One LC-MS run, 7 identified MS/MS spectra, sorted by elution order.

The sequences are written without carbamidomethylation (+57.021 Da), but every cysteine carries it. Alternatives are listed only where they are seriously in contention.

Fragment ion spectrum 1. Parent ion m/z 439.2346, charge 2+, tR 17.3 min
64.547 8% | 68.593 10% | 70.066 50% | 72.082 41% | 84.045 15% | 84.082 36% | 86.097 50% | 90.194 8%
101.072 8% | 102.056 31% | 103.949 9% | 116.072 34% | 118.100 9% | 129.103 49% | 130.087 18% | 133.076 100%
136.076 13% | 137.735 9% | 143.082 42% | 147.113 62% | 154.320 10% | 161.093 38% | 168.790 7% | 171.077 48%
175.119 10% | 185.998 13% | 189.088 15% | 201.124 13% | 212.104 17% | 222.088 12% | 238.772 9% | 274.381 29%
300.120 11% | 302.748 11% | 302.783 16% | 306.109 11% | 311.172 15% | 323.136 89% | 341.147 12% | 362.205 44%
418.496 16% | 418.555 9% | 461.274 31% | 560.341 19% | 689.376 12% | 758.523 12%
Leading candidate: STEVVSQK
Match confidence: 99%
Ion assignments: 72.082: immonium V | 84.045: immonium E-H2O | 84.082: immonium K-NH3 | 101.072: immonium Q | 102.056: immonium E | 129.103: y1-H2O | 130.087: y1-NH3 | 147.113: y1 | 161.093: a2 | 171.077: b2-H2O | 189.088: b2 | 300.120: b3-H2O | 362.205: y3 | 461.274: y4 | 560.341: y5 | 689.376: y6

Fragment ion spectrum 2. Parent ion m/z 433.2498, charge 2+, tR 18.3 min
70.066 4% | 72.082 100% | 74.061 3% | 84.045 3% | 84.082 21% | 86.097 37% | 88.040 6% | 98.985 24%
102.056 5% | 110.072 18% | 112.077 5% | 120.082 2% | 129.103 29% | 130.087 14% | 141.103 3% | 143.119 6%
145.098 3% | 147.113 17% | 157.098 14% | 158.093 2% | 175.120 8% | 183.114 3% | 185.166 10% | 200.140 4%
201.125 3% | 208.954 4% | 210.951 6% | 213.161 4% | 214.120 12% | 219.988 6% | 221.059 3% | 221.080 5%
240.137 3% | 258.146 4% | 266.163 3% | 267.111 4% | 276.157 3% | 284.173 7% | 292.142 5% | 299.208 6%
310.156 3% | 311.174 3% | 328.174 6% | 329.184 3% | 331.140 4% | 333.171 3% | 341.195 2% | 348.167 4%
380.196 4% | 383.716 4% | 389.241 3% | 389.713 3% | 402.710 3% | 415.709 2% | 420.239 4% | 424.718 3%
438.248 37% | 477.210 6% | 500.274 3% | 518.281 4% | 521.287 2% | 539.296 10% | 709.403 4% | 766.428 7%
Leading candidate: VGGLTPGHK
Match confidence: 99%
Ion assignments: 70.066: immonium P | 72.082: immonium V | 74.061: immonium T | 84.082: immonium K-NH3 | 86.097: immonium L/I | 110.072: immonium H | 129.103: a2 | 130.087: y1-NH3 | 147.113: y1 | 157.098: b2 | 214.120: b3 | 266.163: y2-H2O | 284.173: y2 | 292.142: internal PGH | 329.184: internal GGLT | 341.195: y3 | 383.716: y8^2 | 420.239: y4-H2O | 438.248: y4 | 521.287: y5-H2O | 539.296: y5 | 709.403: y7 | 766.428: y8

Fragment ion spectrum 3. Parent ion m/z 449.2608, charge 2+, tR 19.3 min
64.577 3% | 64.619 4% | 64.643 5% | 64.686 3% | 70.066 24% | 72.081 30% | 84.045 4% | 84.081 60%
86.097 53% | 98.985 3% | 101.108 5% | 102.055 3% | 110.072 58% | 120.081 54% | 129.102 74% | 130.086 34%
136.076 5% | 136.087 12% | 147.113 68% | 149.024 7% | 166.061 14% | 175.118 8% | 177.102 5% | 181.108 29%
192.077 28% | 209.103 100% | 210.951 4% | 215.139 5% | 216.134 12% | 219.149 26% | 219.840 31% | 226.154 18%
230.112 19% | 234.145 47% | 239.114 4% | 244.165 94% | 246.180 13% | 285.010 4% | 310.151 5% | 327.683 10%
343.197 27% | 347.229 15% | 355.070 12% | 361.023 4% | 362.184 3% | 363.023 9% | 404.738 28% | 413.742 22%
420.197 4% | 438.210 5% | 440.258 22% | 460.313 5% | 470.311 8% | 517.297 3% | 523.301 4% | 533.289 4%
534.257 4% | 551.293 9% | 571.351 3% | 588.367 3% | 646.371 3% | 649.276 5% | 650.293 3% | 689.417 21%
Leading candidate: AHTQLLSK
Match confidence: 99%
Ion assignments: 84.045: immonium Q-NH3 | 84.081: immonium K-NH3 | 86.097: immonium L/I | 101.108: immonium K | 110.072: immonium H | 129.102: y1-H2O | 130.086: y1-NH3 | 147.113: y1 | 181.108: a2 | 209.103: b2 | 216.134: y2-H2O | 230.112: internal TQ | 234.145: y2 | 239.114: internal HT | 310.151: b3 | 343.197: internal TQL | 347.229: y3 | 404.738: y7-H2O^2 | 413.742: y7^2 | 420.197: b4-H2O | 438.210: b4 | 440.258: precursor-H2O^2 | 460.313: y4 | 523.301: a5 | 551.293: b5 | 571.351: y5-NH3 | 588.367: y5 | 646.371: b6-H2O | 689.417: y6

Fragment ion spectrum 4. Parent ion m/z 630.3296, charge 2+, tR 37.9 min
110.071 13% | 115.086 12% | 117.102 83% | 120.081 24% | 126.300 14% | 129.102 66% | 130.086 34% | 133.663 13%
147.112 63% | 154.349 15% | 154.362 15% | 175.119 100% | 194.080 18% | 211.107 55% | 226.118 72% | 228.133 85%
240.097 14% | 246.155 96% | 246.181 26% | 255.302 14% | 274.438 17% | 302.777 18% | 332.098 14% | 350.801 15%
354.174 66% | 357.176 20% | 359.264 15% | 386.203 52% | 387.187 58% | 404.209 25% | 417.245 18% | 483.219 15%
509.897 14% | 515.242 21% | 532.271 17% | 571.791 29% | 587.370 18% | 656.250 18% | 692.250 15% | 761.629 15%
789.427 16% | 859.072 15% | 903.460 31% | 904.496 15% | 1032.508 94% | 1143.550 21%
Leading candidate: VQENSDVEIVK
Match confidence: 99%
Ion assignments: 129.102: y1-H2O | 130.086: y1-NH3 | 147.112: y1 | 211.107: b2-NH3 | 228.133: b2 | 246.181: y2 | 357.176: b3 | 359.264: y3 | 571.791: y10-H2O^2 | 587.370: y5 | 656.250: b6-NH3 | 789.427: y7 | 1032.508: y9 | 1143.550: y10-NH3

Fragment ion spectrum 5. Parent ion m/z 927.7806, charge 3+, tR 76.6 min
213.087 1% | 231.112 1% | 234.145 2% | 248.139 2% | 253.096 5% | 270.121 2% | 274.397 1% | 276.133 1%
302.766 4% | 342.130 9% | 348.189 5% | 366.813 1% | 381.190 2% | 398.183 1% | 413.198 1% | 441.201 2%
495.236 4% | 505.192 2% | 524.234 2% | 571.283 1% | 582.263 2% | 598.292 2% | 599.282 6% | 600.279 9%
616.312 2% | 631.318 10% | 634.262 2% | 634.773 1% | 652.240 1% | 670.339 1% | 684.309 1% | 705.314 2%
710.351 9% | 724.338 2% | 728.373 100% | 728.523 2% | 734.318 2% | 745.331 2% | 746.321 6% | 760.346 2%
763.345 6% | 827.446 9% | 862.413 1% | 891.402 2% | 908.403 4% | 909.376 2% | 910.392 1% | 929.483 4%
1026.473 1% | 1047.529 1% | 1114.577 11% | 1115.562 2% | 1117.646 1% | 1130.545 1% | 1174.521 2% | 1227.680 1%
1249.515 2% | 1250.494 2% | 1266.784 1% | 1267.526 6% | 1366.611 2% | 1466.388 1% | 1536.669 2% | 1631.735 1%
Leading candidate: QFSGPVM(ox)YPDEVTSLWTVPPWNSK
Match confidence: 90%
Ion assignments: 213.087: internal PD | 234.145: y2 | 248.139: a2 | 276.133: b2 | 342.130: internal PDE | 348.189: y3 | 381.190: internal PPW | 398.183: internal PWN | 441.201: internal PDEV | 495.236: internal PPWN | 505.192: internal YPDE | 598.292: b6-H2O | 599.282: b6-NH3 | 616.312: b6 | 631.318: y5 | 710.351: y6-H2O | 728.373: y6 | 745.331: b7-H2O | 746.321: b7-NH3 | 763.345: b7 | 827.446: y7 | 862.413: b8-CH4SO | 908.403: b8-H2O | 909.376: b8-NH3 | 1114.577: y9 | 1249.515: b11-H2O | 1250.494: b11-NH3 | 1267.526: b11 | 1366.611: b12 | 1536.669: b14-H2O

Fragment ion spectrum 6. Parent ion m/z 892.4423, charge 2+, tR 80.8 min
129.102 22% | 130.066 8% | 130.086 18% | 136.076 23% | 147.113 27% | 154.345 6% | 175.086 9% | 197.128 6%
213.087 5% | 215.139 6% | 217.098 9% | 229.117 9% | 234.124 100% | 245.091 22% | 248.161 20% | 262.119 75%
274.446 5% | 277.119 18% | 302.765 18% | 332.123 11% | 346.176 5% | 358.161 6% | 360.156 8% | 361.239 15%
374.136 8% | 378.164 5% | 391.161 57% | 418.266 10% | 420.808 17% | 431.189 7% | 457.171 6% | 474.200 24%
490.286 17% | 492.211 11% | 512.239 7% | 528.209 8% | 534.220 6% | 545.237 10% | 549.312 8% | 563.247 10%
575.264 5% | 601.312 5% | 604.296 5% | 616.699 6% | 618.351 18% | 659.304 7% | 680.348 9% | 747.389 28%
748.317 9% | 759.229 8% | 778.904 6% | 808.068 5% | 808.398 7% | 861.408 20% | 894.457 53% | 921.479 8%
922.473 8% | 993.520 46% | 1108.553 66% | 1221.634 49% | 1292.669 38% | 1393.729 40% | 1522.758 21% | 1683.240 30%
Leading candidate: NFETALDVFEQEITK
Match confidence: 99%
Ion assignments: 129.102: y1-H2O | 130.086: y1-NH3 | 147.113: y1 | 197.128: internal IT-H2O | 215.139: internal IT | 229.117: internal LD | 234.124: a2 | 245.091: b2-NH3 | 248.161: y2 | 262.119: b2 | 277.119: internal FE | 360.156: internal FET-H2O | 361.239: y3 | 374.136: b3-NH3 | 378.164: internal FET | 391.161: b3 | 474.200: b4-H2O | 490.286: y4 | 492.211: b4 | 534.220: internal FEQE | 545.237: b5-H2O | 563.247: b5 | 601.312: y5-NH3 | 618.351: y5 | 659.304: b6-NH3 | 747.389: y6 | 894.457: y7 | 993.520: y8 | 1108.553: y9 | 1221.634: y10 | 1292.669: y11 | 1393.729: y12 | 1522.758: y13

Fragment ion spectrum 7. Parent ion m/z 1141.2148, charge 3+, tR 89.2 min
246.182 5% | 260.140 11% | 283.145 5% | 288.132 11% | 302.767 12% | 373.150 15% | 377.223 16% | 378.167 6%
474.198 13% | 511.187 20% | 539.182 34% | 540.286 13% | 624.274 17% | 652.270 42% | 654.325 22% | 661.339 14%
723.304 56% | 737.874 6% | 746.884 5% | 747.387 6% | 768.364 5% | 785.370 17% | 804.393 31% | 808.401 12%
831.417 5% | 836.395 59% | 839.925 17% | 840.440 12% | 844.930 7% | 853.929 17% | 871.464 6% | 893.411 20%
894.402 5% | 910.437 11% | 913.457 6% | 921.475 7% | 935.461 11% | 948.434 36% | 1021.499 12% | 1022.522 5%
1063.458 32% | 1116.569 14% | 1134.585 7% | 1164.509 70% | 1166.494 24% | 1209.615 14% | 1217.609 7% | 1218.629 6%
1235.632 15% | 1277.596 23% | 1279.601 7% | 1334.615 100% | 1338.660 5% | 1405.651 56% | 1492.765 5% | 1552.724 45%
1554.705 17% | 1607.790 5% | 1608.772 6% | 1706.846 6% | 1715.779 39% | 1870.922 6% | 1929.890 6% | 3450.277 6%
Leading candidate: DNDGHLALGKLTWADVYFAGITDYMNYMVK
Match confidence: 99%
Ion assignments: 246.182: y2 | 260.140: internal TW-CO | 288.132: internal TW | 373.150: internal WAD | 377.223: y3 | 378.167: internal DVY | 474.198: internal TWAD | 511.187: a5 | 539.182: b5 | 540.286: y4 | 624.274: a6 | 652.270: b6 | 654.325: y5 | 723.304: b7 | 737.874: b14-H2O^2 | 746.884: b14^2 | 747.387: b14^2 M+1 | 768.364: y13-NH3^2 | 785.370: y6 | 804.393: b15^2 | 808.401: a8 | 836.395: b8 | 844.930: b16-H2O^2 | 853.929: b16^2 | 893.411: b9 | 935.461: b17^2 | 948.434: y7 | 1021.499: b10 | 1063.458: y8 | 1116.569: b11-H2O | 1134.585: b11 | 1164.509: y9 | 1217.609: b12-H2O | 1218.629: b12-NH3 | 1235.632: b12 | 1277.596: y10 | 1334.615: y11 | 1405.651: y12 | 1492.765: b14 | 1552.724: y13 | 1607.790: b15 | 1706.846: b16 | 1715.779: y14 | 1929.890: y16

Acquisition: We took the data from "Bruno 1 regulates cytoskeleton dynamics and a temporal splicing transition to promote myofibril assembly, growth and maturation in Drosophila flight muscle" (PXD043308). Species: Drosophila melanogaster. The sample: material: flight muscle. Peptides were produced with trypsin as the protease. Precursors were fragmented using HCD; instrument: Q Exactive HF.